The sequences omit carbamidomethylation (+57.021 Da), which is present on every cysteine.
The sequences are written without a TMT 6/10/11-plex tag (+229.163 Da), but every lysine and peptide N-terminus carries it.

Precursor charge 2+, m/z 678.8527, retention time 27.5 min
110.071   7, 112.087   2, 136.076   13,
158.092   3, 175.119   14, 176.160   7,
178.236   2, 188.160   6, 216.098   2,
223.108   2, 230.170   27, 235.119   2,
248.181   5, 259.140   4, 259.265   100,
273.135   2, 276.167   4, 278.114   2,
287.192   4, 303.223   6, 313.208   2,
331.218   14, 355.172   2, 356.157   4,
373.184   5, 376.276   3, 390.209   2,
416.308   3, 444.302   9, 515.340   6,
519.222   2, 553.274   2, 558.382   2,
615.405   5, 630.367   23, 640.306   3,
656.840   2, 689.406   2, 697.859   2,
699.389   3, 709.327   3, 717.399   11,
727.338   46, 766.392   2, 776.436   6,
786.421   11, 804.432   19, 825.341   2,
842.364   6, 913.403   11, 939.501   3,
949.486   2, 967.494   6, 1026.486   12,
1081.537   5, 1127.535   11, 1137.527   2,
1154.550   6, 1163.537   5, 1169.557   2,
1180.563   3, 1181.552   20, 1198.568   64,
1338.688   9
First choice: TLADSSYNTR
Estimated confidence: almost certain, 99%
Mods: only the fixed ones
Calculated monoisotopic mass: 1355.6884 Da
Matched intensity: 51%
From protein: Galactokinase (galK, P39574)
Location: 218-227
Measured neutral mass: 1355.691 Da
Assigned peaks:
R-NH3 immonium 112.087
Y immonium 136.076
y1-NH3 158.092
y1 175.119
internal NT 216.098
intact tag 230.170
y2-NH3 259.140
y2 276.167
internal YN 278.114
a1 303.223
b1 331.218
y3-NH3 373.184
y3 390.209
a2 416.308
b2 444.302
b3 515.340
y4 553.274
b4 630.367
y5 640.306
a5 689.406
b5-H2O 699.389
y6-H2O 709.327
b5 717.399
y6 727.338
a6 776.436
b6-H2O 786.421
b6 804.432
y7-NH3 825.341
y7 842.364
y8 913.403
a7 939.501
b7-H2O 949.486
b7 967.494
y9 1026.486
b8 1081.537

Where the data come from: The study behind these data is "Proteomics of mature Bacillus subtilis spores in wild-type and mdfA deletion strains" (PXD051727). Origin (species): Bacillus subtilis PY79. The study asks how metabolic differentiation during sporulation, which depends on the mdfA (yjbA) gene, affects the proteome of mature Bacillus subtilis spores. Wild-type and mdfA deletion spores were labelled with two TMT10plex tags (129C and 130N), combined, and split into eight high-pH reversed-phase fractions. Experimental condition: strain: PY79; material: mature spores; extract: high pH reversed-phase peptide fraction; fraction: 2. The digesting enzyme was trypsin. Source instrument: Orbitrap Fusion.